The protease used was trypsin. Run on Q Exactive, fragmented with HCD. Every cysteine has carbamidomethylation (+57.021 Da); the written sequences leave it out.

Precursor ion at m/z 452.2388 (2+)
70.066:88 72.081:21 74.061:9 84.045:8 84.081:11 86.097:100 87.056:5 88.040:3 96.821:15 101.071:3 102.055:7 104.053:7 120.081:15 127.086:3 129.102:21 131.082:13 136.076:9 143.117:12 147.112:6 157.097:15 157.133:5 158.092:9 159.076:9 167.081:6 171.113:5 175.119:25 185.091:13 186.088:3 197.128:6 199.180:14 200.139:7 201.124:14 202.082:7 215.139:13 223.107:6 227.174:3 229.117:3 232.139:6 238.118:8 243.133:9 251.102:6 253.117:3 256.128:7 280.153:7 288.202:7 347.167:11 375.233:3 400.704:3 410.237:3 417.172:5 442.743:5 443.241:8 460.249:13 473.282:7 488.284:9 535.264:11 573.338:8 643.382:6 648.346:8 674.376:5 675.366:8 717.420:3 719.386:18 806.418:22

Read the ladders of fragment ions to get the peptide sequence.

For precursor m/z 452.2388 and charge 2+: neutral mass 902.463 Da.

y ions read from the C-terminal end; the starting point is water plus a proton (19.018):
y1 175.119: +156.101 = R
y3 375.233: +200.114 = tentatively L/I + S, or T + V, order unknown
y4 535.264: +160.031 = C(+57.02)
y5 648.346: +113.082 = L/I
y6 719.386: +71.040 = A
y7 806.418: +87.032 = S
From the last y ion up to MH+: 97.05 = P

b ladder (N-terminus first), start = proton (1.007):
b2 185.091: +184.084 = tentatively P + S, order unknown
b3 256.128: +71.037 = A

Combined: PSALC(200.114 Da)R. These steps give only the mass of each gap. Each L may be isoleucine.

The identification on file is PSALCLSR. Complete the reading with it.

- LS: calculated 200.116, observed 200.114
Total: 902.464 Da calculated, 902.463 Da from the precursor.

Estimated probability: 0.99
What each peak is: P immonium at 70.066, L/I immonium at 86.097, int. SA-CO at 131.082, a2 at 157.097, y1-NH3 at 158.092, int. SA at 159.076, b2-H2O at 167.081, y1 at 175.119, b2 at 185.091, int. LS at 201.124, b3-H2O at 238.118, b3 at 256.128, y3 at 375.233, y4 at 535.264, y5 at 648.346, y6 at 719.386, y7 at 806.418